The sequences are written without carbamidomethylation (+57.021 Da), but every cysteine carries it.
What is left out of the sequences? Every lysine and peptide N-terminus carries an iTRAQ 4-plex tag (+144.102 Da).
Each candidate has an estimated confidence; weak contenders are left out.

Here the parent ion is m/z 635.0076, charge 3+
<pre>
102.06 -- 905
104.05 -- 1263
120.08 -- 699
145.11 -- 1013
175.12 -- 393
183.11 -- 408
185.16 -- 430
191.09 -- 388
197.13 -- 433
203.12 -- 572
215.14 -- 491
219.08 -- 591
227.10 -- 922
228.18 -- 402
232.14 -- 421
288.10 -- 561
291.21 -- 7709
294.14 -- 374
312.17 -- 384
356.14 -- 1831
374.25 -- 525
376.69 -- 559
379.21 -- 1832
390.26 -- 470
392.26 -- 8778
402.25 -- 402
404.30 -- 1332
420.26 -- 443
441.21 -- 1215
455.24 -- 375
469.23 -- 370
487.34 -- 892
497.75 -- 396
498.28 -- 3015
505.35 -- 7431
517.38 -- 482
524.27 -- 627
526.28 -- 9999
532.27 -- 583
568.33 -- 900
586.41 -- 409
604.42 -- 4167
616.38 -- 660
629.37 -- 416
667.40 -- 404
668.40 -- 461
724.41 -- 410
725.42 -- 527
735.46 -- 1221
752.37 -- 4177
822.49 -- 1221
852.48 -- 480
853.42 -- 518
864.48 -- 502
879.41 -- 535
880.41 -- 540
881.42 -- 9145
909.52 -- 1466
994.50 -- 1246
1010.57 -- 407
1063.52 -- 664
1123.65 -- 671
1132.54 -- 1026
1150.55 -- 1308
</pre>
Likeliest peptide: SFFPEEISSMVLTK (prob. 0.99)
PTMs: only the fixed ones | Explained intensity: 80% | Bond coverage: 12 of 13 | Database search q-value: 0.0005 | Residues whose order the peaks leave open: P4-E5
Peak assignments:
- y1, 291.21
- y2, 392.26
- y3, 505.35
- y4, 604.42
- y5, 735.46
- y6, 822.49
- y7, 909.52
- b1, 232.14
- b2, 379.21
- b3, 526.28
- b5, 752.37
- b6, 881.42
- b7, 994.50
- y2-H2O, 374.25
- y3-H2O, 487.34
- y4-H2O, 586.41
- b8-H2O, 1063.52
- b9-H2O, 1150.55
- a3, 498.28
- a6, 853.42
- int(SM-CO), 191.09
- int(LT-H2O), 197.13
- int(LT), 215.14
- int(SM), 219.08
- int(PE), 227.10
- int(PEE), 356.14
- int(PEEI), 469.23
- imm(E), 102.06
- imm(M), 104.05
- imm(F), 120.08
- cleaved tag, 145.11

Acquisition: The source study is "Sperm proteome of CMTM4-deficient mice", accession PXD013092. Taxon: Mus musculus. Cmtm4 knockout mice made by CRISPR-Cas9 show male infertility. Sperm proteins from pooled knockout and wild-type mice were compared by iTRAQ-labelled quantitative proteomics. Conditions of this sample: material: sperm; itraq mix: Cmtm4 knockout and wild type. Proteins were cut into peptides with trypsin. Acquisition instrument: Q Exactive.